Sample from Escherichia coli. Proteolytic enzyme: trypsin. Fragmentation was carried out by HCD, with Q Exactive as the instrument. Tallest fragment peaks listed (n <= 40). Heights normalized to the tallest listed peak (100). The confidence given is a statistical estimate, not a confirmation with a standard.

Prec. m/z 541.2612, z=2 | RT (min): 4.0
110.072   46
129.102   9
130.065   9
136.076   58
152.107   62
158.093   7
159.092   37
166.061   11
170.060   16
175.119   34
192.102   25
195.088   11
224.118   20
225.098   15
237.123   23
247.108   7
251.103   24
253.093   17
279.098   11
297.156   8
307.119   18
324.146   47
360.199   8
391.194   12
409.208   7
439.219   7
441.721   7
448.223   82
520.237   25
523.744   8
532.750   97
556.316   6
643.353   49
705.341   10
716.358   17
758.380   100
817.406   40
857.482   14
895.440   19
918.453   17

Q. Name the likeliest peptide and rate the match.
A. WHDSK(+68.03)ANR
How sure: 99%

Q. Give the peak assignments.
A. imm(H) 110.07 | y1-NH3+ 158.09 | imm(W) 159.09 | y1+ 175.12 | int(HD-CO) 225.10 | int(HD) 253.09 | b2+ 324.15 | y3+ 360.20 | y7-H2O++ 439.22 | y7++ 448.22 | prec-NH3++ 532.75 | y4+ 556.32 | y5+ 643.35 | y6+ 758.38 | y7+ 895.44

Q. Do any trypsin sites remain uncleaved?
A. Zero.

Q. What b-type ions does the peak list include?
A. b2.

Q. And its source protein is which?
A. Glucose-1-phosphatase (agp, P19926), residues 347 to 354.

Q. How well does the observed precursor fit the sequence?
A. With a calculated m/z of 541.2623, the error comes to -2.1 ppm.